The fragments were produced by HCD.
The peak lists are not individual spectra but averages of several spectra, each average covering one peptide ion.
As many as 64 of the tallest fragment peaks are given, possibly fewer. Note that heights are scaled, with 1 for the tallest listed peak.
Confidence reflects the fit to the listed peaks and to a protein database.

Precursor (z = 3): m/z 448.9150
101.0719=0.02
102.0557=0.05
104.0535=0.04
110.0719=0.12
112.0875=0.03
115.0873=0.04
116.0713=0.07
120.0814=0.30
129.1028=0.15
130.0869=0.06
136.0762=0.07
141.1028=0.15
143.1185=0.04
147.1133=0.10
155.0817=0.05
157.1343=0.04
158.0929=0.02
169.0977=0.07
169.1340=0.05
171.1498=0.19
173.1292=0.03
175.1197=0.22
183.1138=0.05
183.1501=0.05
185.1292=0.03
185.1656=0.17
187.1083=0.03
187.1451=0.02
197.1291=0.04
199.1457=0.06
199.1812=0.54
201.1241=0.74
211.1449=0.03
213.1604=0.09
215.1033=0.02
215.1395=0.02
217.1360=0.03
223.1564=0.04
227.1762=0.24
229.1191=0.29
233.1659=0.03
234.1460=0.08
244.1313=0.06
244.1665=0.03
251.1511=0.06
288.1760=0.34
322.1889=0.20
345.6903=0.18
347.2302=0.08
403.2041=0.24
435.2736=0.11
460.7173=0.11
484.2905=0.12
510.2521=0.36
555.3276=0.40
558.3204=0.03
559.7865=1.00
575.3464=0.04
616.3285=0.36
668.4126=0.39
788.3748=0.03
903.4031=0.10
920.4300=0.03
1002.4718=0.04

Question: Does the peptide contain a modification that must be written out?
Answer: Negative.

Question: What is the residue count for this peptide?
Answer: Peptide length = 11 residues.

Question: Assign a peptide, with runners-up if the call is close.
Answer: ILVVDDDMRLR
Reliability: very high
Alternative assignments: none

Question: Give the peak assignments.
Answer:
immonium M	104.0535
immonium R-NH3	112.0875
y1-NH3	158.0929
int. VV-CO	171.1498
y1	175.1197
int. LV-CO	185.1656
int. VD-CO	187.1083
int. VV	199.1457
a2	199.1812
int. LV	213.1604
int. VD	215.1033
b2	227.1762
y4(2+)	288.1760
y5(2+)	345.6903
y6(2+)	403.2041
y7(2+)	460.7173
y8(2+)	510.2521
y4-NH3	558.3204
y9(2+)	559.7865
y4	575.3464
y10(2+)	616.3285
y6-NH3	788.3748
y7-NH3	903.4031
y7	920.4300
y8-NH3	1002.4718

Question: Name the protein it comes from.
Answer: DNA-binding dual transcriptional regulator OmpR (ompR, P0AA16), residues 7 to 17.

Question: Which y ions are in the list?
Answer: y1, y4, y5, y6, y7, y8, y9 and y10.